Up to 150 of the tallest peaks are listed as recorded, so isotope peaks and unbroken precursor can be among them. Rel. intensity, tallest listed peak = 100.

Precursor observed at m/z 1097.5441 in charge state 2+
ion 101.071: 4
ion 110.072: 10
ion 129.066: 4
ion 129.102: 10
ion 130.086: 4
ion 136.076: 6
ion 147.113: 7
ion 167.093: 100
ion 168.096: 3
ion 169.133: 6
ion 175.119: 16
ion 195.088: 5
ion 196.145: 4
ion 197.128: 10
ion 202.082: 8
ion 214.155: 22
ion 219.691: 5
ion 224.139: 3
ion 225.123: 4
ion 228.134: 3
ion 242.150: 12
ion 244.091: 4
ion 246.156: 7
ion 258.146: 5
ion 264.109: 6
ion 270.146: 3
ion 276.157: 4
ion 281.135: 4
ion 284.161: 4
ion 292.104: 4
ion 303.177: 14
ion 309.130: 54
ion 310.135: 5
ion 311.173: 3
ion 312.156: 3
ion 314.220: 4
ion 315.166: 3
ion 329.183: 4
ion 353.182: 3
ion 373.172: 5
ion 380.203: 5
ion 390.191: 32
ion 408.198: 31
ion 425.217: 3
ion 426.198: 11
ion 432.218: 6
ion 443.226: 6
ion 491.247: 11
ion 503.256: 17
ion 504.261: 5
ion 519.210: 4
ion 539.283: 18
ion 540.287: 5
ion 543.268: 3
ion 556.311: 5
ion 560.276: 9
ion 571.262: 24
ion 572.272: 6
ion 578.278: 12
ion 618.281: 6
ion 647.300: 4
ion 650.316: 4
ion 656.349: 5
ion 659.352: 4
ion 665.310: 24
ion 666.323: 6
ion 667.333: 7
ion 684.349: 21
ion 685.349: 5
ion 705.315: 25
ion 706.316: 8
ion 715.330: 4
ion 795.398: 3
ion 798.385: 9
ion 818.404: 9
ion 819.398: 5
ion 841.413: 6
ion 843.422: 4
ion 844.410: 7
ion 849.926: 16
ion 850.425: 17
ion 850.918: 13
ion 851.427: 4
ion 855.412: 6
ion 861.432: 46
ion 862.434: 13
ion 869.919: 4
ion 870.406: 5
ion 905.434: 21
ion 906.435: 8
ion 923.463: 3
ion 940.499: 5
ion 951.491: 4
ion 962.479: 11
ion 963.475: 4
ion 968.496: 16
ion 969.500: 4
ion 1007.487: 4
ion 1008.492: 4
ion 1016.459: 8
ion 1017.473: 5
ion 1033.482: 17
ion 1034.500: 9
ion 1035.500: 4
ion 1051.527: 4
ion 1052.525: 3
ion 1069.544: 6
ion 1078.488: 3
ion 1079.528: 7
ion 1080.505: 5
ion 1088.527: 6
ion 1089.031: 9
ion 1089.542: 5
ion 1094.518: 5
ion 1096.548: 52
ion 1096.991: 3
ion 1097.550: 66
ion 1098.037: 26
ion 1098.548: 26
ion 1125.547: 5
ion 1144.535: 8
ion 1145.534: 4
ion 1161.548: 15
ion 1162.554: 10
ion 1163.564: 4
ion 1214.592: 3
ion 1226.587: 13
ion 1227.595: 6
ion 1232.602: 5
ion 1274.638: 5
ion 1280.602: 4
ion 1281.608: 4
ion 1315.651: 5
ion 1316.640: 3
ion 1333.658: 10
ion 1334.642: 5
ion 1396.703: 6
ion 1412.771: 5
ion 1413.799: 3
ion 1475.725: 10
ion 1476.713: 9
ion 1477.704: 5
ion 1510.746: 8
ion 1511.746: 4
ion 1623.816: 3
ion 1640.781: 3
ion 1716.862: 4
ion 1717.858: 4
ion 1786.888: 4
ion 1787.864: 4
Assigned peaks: 167.093 -> a1; 1097.550 -> precursor++; 309.130 -> b2; 861.432 -> y8; 390.191 -> b3-H2O; 408.198 -> b3; 571.262 -> b4; 665.310 -> y6; 684.349 -> b5; 968.496 -> b8; 862.434 -> y8 isotope; 1226.587 -> y11; 578.278 -> y5; 491.247 -> y4; 962.479 -> y9; 1333.658 -> b11; 197.128 -> internal PV; 110.072 -> immonium H; 129.102 -> y1-H2O; 1089.031 -> precursor-NH3++; 560.276 -> y5-H2O; 798.385 -> b6; 1510.746 -> y14; 667.333 -> b11++; 147.113 -> y1; 844.410 -> y8-NH3; 855.412 -> b7; 1396.703 -> y13; 1227.595 -> y11 isotope; 136.076 -> immonium Y; 1069.544 -> b9; 1088.527 -> precursor-H2O++; 169.133 -> internal PV-CO; 373.172 -> y3-NH3; 380.203 -> a3; 685.349 -> b5 isotope; 1089.542 -> precursor-NH3++ isotope; 1125.547 -> y10; 310.135 -> b2 isotope; 258.146 -> y2-H2O; 1315.651 -> b11-H2O; 940.499 -> a8; 1232.602 -> b10; 656.349 -> a5; 1511.746 -> y14 isotope; 276.157 -> y2; 969.500 -> b8 isotope; 647.300 -> y6-H2O; 843.422 -> y8-H2O; 292.104 -> b2-NH3; 130.086 -> y1-NH3; 1051.527 -> b9-H2O; 1787.864 -> b16-NH3; 963.475 -> y9 isotope; 284.161 -> internal PVS; 244.091 -> internal NE; 1786.888 -> y16; 281.135 -> a2; 168.096 -> a1 isotope; 1623.816 -> y15; 1052.525 -> b9-H2O isotope; 543.268 -> a4; 228.134 -> internal IN; 1214.592 -> b10-H2O
Best candidate: H[Carbamidomethyl]NVYINGITYTPVSSTNEK
Estimated probability: 0.70
Alternatives: [Carbamidomethyl]-HNVYINGITYTPVSSTNEK (0.20)
The doubt is over which residue is modified.

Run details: Proteins were cut into peptides with trypsin. Recorded on Q Exactive HF-X.